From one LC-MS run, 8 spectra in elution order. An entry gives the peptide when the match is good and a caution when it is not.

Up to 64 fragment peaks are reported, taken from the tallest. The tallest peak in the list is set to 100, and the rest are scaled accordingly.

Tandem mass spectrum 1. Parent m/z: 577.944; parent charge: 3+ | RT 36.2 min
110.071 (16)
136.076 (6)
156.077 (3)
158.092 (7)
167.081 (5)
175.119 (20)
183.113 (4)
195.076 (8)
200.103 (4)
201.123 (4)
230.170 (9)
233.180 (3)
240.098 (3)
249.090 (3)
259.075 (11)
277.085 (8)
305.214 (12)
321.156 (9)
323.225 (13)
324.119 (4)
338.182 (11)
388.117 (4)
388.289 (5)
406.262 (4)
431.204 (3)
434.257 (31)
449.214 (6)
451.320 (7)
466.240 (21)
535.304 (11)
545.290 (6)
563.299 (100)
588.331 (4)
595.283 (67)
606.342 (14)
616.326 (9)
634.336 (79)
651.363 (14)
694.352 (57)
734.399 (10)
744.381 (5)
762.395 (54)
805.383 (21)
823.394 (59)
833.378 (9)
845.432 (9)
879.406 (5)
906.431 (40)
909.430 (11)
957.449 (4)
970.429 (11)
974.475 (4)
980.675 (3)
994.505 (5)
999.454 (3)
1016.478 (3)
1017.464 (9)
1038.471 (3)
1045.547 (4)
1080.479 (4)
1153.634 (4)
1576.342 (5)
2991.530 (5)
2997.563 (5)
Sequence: [TMTpro]-EEAQM[Oxidation]EVEQYR
Conf.: 99%
Modifications: a TMTpro tag on the N-terminus and oxidation on M5
Formula: C66[13C]7H115N17[15N]2O27S
Bonds covered: 10 of 10
Species: Rattus norvegicus
Assigned peaks: b2 = 563.299, b3 = 634.336, y4 = 595.283, y6 = 823.394, y5 = 694.352, b4 = 762.395, y7-CH4SO = 906.431, b1 = 434.257, y6-H2O = 805.383, y3 = 466.240, y1 = 175.119, a3 = 606.342, cleaved tag = 305.214, y2 = 338.182, a2 = 535.304, internal-M[Oxidation]E-H2O = 259.075, y7 = 970.429, b5 = 909.430, a4 = 734.399, b3-H2O = 616.326, b5-CH4SO = 845.432, y2-NH3 = 321.156, internal-M[Oxidation]E = 277.085, y1-NH3 = 158.092, imm(Y) = 136.076, y3-NH3 = 449.214, b2-H2O = 545.290, b4-H2O = 744.381, internal-AQ = 200.103, b6-CH4SO = 974.475, a1 = 406.262, y8-H2O = 1080.479, b6 = 1038.471, internal-M[Oxidation]E-CO = 249.090

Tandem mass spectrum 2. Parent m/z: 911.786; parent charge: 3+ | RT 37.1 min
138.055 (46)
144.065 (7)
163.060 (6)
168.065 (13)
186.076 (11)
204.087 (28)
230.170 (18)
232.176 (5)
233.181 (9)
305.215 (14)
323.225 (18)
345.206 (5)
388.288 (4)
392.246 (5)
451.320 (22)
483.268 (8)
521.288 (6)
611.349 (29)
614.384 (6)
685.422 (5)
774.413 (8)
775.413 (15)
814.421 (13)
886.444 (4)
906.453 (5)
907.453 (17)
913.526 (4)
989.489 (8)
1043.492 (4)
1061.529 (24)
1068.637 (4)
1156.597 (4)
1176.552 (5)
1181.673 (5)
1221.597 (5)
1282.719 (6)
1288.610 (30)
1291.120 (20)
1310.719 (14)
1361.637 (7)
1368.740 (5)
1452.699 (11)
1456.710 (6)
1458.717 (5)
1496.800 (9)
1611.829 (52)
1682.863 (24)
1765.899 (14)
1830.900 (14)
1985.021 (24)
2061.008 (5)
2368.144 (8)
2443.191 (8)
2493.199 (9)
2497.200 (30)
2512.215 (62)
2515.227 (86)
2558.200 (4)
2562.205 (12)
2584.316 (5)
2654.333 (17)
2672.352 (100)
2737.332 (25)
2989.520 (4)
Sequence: [TMTpro]-SENK[TMTpro]NEGQDAMM[Oxidation]YC[Carbamidomethyl]K[TMTpro]
Conf.: 50%
Alternative assignments: [TMTpro]-SENK[TMTpro]NEGQDAM[Oxidation]MYC[Carbamidomethyl]K[TMTpro] (prob. 35%)
The peaks do not settle the modification site.
Species: Rattus norvegicus
Assigned peaks (best match): y2 = 611.349, y1 = 451.320, cleaved tag = 305.215, b6 = 1310.719, y3 = 774.413, b2 = 521.288, a6 = 1282.719, b5 = 1181.673, b1 = 392.246

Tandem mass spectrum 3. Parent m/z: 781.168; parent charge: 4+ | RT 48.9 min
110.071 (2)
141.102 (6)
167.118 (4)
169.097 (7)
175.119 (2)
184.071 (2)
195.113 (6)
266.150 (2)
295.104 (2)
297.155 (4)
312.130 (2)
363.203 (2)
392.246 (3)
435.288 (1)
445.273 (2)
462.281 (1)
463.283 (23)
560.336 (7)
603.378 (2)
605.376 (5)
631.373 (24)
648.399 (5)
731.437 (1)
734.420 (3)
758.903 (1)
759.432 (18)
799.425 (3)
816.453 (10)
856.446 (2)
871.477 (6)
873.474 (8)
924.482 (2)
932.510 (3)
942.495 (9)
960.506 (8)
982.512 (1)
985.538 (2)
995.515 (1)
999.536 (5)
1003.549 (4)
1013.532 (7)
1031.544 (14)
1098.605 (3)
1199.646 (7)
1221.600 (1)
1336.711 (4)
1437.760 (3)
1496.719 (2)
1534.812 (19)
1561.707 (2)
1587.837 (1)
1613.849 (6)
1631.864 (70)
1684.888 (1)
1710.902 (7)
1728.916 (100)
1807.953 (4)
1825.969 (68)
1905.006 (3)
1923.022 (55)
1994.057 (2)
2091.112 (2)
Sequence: [TMTpro]-SAPAQGGSAPAPPPPPTHTVQHEGFLLR
Conf.: 99%
Modifications: a TMTpro tag on the N-terminus
Formula: C134[13C]7H218N38[15N]2O40
Bonds covered: 22 of 27
Assigned peaks: y15 = 1728.916, y14 = 1631.864, y16 = 1825.969, b4 = 631.373, b2 = 463.283, y13 = 1534.812, b5 = 759.432, b9 = 1031.544, b6 = 816.453, b8-H2O = 942.495, b7 = 873.474, b8 = 960.506, b3 = 560.336, internal-AP = 169.097, y15-H2O = 1710.902, b9-H2O = 1013.532, y14-H2O = 1613.849, y7 = 871.477, internal-PP = 195.113, internal-AP-CO = 141.102, y8 = 999.536, y5 = 605.376, internal-PAQ = 297.155, y16-H2O = 1807.953, y11 = 1336.711, internal-PP-CO = 167.118, a9 = 1003.549, y9 = 1098.605, b6-NH3 = 799.425, y6 = 734.420, b18-H2O = 1905.006, b1 = 392.246, y12 = 1437.760, a8 = 932.510, y1 = 175.119, a4 = 603.378, y19 = 2091.112, internal-PAP = 266.150, internal-PAPP = 363.203, b2-H2O = 445.273, b7-NH3 = 856.446, imm(H) = 110.071, y18 = 1994.057, a5 = 731.437, b15 = 1587.837, b16 = 1684.888, y13-H2O 2+ = 758.903, y8-NH3 = 982.512, a2 = 435.288

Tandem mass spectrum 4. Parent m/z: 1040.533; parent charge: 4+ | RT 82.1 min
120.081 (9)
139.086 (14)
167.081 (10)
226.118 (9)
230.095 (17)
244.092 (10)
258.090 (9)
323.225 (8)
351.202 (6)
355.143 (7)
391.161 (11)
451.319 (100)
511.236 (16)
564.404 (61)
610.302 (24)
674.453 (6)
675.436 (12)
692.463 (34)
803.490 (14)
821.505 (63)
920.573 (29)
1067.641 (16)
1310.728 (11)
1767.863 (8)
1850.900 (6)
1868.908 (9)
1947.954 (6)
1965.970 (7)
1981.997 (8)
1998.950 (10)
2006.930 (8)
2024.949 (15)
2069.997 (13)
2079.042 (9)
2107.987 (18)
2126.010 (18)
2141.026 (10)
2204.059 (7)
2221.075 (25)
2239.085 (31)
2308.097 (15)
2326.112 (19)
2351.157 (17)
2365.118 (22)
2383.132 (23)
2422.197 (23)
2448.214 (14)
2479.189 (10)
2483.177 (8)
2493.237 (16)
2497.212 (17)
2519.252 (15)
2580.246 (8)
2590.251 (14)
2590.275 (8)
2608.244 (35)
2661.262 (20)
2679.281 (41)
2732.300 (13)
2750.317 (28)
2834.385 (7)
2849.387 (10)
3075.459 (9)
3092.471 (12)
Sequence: [TMTpro]-C[Carbamidomethyl]PPGVVPAC[Carbamidomethyl]HNSEDTVTISGPQAAVNEFVEQLK[TMTpro]
Conf.: 90%
Modifications: a TMTpro tag on the N-terminus, carbamidomethylation on C1, carbamidomethylation on C9 and a TMTpro tag on K33
Formula: C168[13C]14H290N44[15N]4O58S2
Bonds covered: 15 of 32
Species: Rattus norvegicus
Assigned peaks: y1 = 451.319, y4 = 821.505, y2 = 564.404, b23 = 2679.281, b22 = 2608.244, y3 = 692.463, b18 = 2239.085, y5 = 920.573, b24 = 2750.317, b18-H2O = 2221.075, b20 = 2383.132, b20-H2O = 2365.118, b23-H2O = 2661.262, b19 = 2326.112, b17 = 2126.010, b17-H2O = 2107.987, y6 = 1067.641, b16 = 2024.949, b19-H2O = 2308.097, b22-H2O = 2590.251, y4-H2O = 803.490, b24-H2O = 2732.300, y3-NH3 = 675.436, b27 = 3092.471, internal-NEF = 391.161, y8 = 1310.728, internal-NE = 244.092, b25 = 2849.387, imm(F) = 120.081, internal-PQ = 226.118, b27-NH3 = 3075.459, a22 = 2580.246, b16-H2O = 2006.930, y3-H2O = 674.453, internal-PPGV = 351.202

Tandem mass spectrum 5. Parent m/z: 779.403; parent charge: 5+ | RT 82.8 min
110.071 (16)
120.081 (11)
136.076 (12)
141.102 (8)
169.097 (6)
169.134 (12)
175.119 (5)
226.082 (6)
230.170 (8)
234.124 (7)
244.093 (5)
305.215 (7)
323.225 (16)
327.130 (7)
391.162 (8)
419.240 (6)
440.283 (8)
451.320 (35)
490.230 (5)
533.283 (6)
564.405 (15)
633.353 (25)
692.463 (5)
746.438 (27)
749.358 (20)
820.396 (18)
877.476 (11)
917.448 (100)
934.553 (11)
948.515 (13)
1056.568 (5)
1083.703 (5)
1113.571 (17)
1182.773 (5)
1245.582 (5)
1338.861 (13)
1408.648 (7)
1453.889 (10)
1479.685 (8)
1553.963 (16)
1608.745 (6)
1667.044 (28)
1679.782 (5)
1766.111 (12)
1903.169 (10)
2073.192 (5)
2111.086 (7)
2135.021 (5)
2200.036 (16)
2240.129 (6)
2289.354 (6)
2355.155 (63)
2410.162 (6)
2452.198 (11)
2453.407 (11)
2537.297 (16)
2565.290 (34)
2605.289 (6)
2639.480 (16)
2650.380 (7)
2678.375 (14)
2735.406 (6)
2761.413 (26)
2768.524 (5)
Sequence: [TMTpro]-AAADLMAYC[Carbamidomethyl]EAHAK[TMTpro]EDPLLTPVPASENPFR
Conf.: 90%
Modifications: a TMTpro tag on the N-terminus, carbamidomethylation on C9 and a TMTpro tag on K14
Formula: C160[13C]14H272N40[15N]4O52S2
Bonds covered: 13 of 29
Assigned peaks: y8 = 917.448, b5 = 746.438, b4 = 633.353, y6 = 749.358, y7 = 820.396, y10 = 1113.571, imm(H) = 110.071, b7 = 948.515, imm(Y) = 136.076, imm(F) = 120.081, b6 = 877.476, cleaved tag = 305.215, y4 = 533.283, b12 = 1608.745, y3 = 419.240, y1 = 175.119, b13 = 1679.782

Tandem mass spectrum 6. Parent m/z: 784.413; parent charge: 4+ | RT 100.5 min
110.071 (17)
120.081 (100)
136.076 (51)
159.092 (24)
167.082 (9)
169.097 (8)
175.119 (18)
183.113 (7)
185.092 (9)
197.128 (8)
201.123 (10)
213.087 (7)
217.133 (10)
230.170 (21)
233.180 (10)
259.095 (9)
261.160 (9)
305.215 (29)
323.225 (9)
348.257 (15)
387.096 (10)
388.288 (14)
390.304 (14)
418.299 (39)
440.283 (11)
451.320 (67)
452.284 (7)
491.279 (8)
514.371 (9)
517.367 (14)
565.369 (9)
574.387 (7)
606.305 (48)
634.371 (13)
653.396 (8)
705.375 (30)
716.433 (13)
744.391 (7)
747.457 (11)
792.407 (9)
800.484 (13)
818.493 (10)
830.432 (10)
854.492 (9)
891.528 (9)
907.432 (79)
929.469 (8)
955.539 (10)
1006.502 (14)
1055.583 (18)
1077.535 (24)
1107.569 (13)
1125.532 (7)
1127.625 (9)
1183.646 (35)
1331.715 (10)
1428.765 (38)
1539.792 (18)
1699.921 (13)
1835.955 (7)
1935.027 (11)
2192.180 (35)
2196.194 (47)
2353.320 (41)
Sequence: [TMTpro]-DADVSDVAFLVVGDPFGATTHSDLILR
Conf.: 90%
Modifications: a TMTpro tag on the N-terminus
Formula: C134[13C]7H221N33[15N]2O45
Bonds covered: 12 of 26
Species: Rattus norvegicus
Assigned peaks: imm(F) = 120.081, b6 = 907.432, b3 = 606.305, y11 = 1183.646, b4 = 705.375, cleaved tag = 305.215, b8 = 1077.535, y9 = 1055.583, y1 = 175.119, imm(H) = 110.071, b7 = 1006.502, y6 = 716.433, y4 = 514.371, b5 = 792.407, b2 = 491.279

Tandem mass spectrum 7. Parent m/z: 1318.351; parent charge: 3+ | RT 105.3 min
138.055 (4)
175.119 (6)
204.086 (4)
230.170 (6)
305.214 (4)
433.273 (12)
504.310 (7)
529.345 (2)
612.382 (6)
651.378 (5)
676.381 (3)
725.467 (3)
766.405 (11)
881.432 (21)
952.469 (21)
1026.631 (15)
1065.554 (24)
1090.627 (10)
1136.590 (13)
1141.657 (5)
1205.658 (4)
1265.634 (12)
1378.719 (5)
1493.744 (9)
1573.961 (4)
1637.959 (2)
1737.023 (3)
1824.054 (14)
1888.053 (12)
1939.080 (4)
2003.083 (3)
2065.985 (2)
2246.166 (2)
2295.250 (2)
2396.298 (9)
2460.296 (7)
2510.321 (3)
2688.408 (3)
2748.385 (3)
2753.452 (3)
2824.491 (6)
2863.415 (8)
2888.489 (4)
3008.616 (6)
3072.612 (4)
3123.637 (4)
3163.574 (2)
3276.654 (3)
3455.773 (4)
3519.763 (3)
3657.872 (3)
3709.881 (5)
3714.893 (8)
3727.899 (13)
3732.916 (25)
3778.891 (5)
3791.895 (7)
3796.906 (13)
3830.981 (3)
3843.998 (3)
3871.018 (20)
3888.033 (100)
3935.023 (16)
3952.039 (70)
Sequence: [TMTpro]-QAFDDAIAELDTLNEDSYK[TMTpro]DSTLIM[Oxidation]QLLR
Conf.: 99%
Modifications: a TMTpro tag on the N-terminus, a TMTpro tag on K19 and oxidation on M25
Formula: C160[13C]14H280N38[15N]4O59S
Bonds covered: 20 of 28
Species: Rattus norvegicus
Assigned peaks: b7 = 1065.554, b6 = 952.469, b5 = 881.432, y9-CH4SO = 1026.631, y13-CH4SO = 1824.054, b8 = 1136.590, b1 = 433.273, y13 = 1888.053, b9 = 1265.634, b4 = 766.405, y9 = 1090.627, b11 = 1493.744, y18-CH4SO = 2396.298, b20 = 2863.415, y18 = 2460.296, b2 = 504.310, y1 = 175.119, y22-CH4SO = 2824.491, y24-CH4SO = 3008.616, y5-CH4SO = 612.382, b28 = 3778.891, y10-CH4SO = 1141.657, b3 = 651.378, b10 = 1378.719, y22 = 2888.489, y14-CH4SO = 1939.080, y25-CH4SO = 3123.637, y24 = 3072.612, cleaved tag = 305.214, y10 = 1205.658, y11-CH4SO = 1573.961, b19 = 2748.385, y5 = 676.381, y14 = 2003.083, y20 = 2688.408, y6-CH4SO = 725.467, y21-CH4SO = 2753.452, y12-CH4SO = 1737.023, b16 = 2065.985, y11 = 1637.959, y17-CH4SO = 2295.250, y4 = 529.345, y16 = 2246.166

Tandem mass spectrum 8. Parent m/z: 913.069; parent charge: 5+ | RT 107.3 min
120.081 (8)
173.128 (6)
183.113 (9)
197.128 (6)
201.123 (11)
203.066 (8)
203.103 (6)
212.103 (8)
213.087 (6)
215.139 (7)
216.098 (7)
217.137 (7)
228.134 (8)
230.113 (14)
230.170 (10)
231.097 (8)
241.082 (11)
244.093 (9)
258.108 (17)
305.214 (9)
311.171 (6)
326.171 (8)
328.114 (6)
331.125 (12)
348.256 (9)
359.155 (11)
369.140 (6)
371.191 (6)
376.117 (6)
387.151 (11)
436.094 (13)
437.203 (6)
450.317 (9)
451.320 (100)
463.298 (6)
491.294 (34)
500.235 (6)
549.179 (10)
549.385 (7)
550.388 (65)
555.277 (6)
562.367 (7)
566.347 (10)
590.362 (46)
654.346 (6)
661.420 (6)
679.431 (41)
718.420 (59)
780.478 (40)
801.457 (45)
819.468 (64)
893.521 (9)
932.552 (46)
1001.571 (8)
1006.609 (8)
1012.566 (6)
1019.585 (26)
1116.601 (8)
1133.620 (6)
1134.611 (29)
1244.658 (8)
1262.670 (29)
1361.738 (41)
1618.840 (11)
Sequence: [TMTpro]-WVQTLSDQVQEELQSSQVTQELTVLMEDTMTEVK[TMTpro]
Conf.: 90%
Modifications: a TMTpro tag on the N-terminus and a TMTpro tag on K34
Formula: C184[13C]14H324N44[15N]4O69S2
Bonds covered: 15 of 33
Assigned peaks: y1 = 451.320, y2 = 550.388, b4 = 819.468, b3 = 718.420, b5 = 932.552, b2 = 590.362, b4-H2O = 801.457, y3 = 679.431, b9 = 1361.738, y4 = 780.478, b1 = 491.294, b8 = 1262.670, b7 = 1134.611, b6 = 1019.585, internal-QE = 258.108, internal-QT = 230.113, internal-SDQ = 331.125, internal-LS = 201.123, b11 = 1618.840, internal-TQE = 359.155, internal-QEE = 387.151, internal-LS-H2O = 183.113, cleaved tag = 305.214, internal-DQ = 244.093, internal-VQ = 228.134, internal-TE = 231.097, internal-SD = 203.066, internal-QT-H2O = 212.103, b8-H2O = 1244.658, b7-H2O = 1116.601, b6-H2O = 1001.571, internal-QS = 216.098, internal-TL = 215.139, a2 = 562.367, internal-TL-H2O = 197.128, y3-H2O = 661.420, internal-MED = 376.117, internal-TE-H2O = 213.087, internal-ELQ = 371.191, internal-TE-CO = 203.103, internal-QEE-H2O = 369.140, a1 = 463.298, y6 = 1012.566, internal-LS-CO = 173.128, internal-QEEL = 500.235

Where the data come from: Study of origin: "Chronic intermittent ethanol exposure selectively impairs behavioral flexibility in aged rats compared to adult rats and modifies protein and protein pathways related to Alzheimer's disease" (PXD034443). Sample source (organism): Rattus norvegicus. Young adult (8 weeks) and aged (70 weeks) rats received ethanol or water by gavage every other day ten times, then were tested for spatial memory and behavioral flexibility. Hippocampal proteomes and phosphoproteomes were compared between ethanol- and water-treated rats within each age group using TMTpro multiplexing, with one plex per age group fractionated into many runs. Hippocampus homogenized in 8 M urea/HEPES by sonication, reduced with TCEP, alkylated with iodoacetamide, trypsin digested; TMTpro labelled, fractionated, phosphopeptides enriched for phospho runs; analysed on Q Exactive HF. Recorded for this sample: material: hippocampus; time: young adult (8 weeks old at start); tmt mix: ethanol gavage and water gavage rats; fraction: 23. The enzyme used for digestion was trypsin. What were the spectra measured on? Q Exactive HF.